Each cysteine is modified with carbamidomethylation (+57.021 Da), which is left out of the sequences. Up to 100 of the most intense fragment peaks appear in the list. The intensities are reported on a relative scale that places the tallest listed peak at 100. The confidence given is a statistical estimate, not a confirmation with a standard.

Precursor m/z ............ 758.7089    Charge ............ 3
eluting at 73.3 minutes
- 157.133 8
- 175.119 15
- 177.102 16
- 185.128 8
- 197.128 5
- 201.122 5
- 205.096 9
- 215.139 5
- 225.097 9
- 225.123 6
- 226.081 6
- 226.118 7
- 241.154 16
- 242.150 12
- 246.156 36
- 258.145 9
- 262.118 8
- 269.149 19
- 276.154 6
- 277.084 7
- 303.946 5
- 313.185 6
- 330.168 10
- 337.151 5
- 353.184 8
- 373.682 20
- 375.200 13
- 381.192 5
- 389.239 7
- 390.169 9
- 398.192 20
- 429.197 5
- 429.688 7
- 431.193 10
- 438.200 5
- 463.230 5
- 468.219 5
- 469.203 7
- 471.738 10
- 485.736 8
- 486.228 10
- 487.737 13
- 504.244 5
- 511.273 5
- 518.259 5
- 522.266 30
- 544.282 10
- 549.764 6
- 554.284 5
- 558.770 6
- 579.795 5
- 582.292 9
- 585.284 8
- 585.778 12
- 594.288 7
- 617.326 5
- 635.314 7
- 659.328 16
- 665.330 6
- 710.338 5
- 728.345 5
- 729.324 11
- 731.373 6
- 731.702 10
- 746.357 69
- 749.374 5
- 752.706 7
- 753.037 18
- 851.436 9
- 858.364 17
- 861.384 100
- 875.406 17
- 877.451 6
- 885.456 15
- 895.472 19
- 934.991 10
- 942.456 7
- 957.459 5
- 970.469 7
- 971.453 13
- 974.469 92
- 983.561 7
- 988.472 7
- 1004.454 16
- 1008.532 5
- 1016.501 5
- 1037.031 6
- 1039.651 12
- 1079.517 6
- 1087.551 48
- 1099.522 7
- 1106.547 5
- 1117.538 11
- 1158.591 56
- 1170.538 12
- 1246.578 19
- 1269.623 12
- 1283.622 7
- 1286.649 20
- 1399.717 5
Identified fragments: 175.119 y1, 246.156 y2, 375.200 y3, 522.266 y4, 659.328 y5, 330.168 y5 2+, 861.384 y7, 431.193 y7 2+, 974.469 y8, 487.737 y8 2+, 1087.551 y9, 544.282 y9 2+, 1158.591 y10, 579.795 y10 2+, 1286.649 y11, 1399.717 y12, 1016.501 y17 2+, 486.228 b4, 746.357 b6, 373.682 b6 2+, 875.406 b7, 438.200 b7 2+, 988.472 b8, 558.770 b9 2+, 594.288 b10 2+, 957.459 y8-NH3, 1269.623 y11-NH3, 635.314 y11-NH3 2+, 225.097 b2-H2O, 226.081 b2-NH3, 177.102 b3-H2O 2+, 468.219 b4-H2O, 469.203 b4-NH3, 582.292 b5-NH3, 728.345 b6-H2O, 729.324 b6-NH3, 858.364 b7-NH3, 429.197 b7-H2O 2+, 429.688 b7-NH3 2+, 970.469 b8-H2O, 971.453 b8-NH3, 485.736 b8-H2O 2+, 1099.522 b9-NH3, 549.764 b9-H2O 2+, 1170.538 b10-NH3, 585.284 b10-H2O 2+, 585.778 b10-NH3 2+, 1283.622 b11-NH3, 752.706 parent-H2O 3+, 753.037 parent-NH3 3+, 157.133 AL-CO internal, 185.128 AL internal, 242.150 LQ internal, 277.084 M[Oxidation]E internal, 313.185 LQA internal, 390.169 LM[Oxidation]E internal, 504.244 KDLM[Oxidation] internal
Sequence: QNKDLM[Oxidation]ELQALIDSHFEAR
Confidence: confident
Formula: C97H156N28O33S; Mass error: -2.7 ppm; Matched intensity: 71%; Protein: Troponin T, fast skeletal muscle (Tnnt3, Q9QZ47); Position in protein: 78-96; Order not fixed by the main ion series: Q1-N2, K3-D4, L5-M6, D13-S14

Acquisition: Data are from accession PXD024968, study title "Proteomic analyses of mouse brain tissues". The material is from Mus musculus. Enzyme: trypsin. MS2 spectra: HCD, acquired on Q Exactive HF.